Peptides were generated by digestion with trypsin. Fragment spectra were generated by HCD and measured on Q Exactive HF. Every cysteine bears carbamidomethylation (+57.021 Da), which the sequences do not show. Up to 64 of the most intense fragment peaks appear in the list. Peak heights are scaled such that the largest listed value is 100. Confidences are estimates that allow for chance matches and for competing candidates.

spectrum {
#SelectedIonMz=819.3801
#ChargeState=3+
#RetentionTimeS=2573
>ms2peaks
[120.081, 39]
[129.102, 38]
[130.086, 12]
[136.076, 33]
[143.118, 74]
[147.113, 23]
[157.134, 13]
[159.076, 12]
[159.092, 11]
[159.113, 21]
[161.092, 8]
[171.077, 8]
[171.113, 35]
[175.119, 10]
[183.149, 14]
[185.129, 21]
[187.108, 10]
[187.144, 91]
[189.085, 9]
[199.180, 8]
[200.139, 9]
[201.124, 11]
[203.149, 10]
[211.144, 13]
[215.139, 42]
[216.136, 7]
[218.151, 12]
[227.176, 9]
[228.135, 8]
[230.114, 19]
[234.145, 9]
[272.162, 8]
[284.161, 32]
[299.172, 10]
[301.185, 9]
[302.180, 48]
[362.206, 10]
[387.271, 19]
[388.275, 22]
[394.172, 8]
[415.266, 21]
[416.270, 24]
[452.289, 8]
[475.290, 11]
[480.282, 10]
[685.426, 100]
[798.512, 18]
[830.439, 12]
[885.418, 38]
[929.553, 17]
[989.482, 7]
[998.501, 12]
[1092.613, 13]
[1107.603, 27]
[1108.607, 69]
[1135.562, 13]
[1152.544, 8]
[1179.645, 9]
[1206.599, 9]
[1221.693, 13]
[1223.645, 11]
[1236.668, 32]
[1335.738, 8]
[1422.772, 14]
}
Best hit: AVTSTDAMTADWAHLPYEFMAK
Reliability: good, 90%
Precursor error: -0.1 ppm
Matched intensity: 29%
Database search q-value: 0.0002
Marked peaks:
ion	m/z
imm. F	120.08
y(1)-H2O	129.10
y(1)-NH3	130.09
imm. Y	136.08
a(2)	143.12
y(1)	147.11
imm. W	159.09
b(2)	171.11
y(2)-H2O	200.14
y(2)-NH3	201.12
y(2)	218.15
b(3)	272.16
y(7)	885.42
y(8)	998.50
y(9)	1135.56
y(10)	1206.60